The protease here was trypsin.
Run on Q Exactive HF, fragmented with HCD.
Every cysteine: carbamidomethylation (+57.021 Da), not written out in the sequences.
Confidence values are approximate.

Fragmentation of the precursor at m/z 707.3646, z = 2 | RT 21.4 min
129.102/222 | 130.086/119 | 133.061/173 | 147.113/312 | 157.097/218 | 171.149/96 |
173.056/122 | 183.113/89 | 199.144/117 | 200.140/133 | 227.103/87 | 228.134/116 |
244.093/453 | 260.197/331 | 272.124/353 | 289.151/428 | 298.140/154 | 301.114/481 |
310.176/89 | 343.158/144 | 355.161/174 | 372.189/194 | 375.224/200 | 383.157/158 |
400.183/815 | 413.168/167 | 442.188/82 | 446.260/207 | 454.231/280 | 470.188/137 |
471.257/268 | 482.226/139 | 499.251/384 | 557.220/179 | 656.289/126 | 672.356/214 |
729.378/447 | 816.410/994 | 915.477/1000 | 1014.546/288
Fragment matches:
- 147.11: y1
- 260.20: y2
- 375.22: y3
- 446.26: y4
- 672.36: y6
- 729.38: y7
- 816.41: y8
- 915.48: y9
- 1014.55: y10
- 157.10: b2
- 272.12: b3
- 400.18: b4
- 499.25: b5
- 130.09: y1-NH3
- 383.16: b4-NH3
- 482.23: b5-NH3
- 129.10: a2
- 372.19: a4
- 471.26: a5
- 171.15: int(VV-CO)
- 173.06: int(GD)
- 199.14: int(VV)
- 200.14: int(QV-CO)
- 227.10: int(PE)
- 228.13: int(QV)
- 244.09: int(DQ)
- 298.14: int(PEA)
- 301.11: int(GDQ)
- 355.16: int(GPEA)
- 413.17: int(PEAD)
ID: VGDQVVSGPEADIK (99%)
Modifications: none; Molecular formula: C60H100N16O23; Monoisotopic mass: 1412.7147 Da; Matched intensity: 84%; Bond coverage: 11 of 13; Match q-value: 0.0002; Precursor neutral mass: 1412.715 Da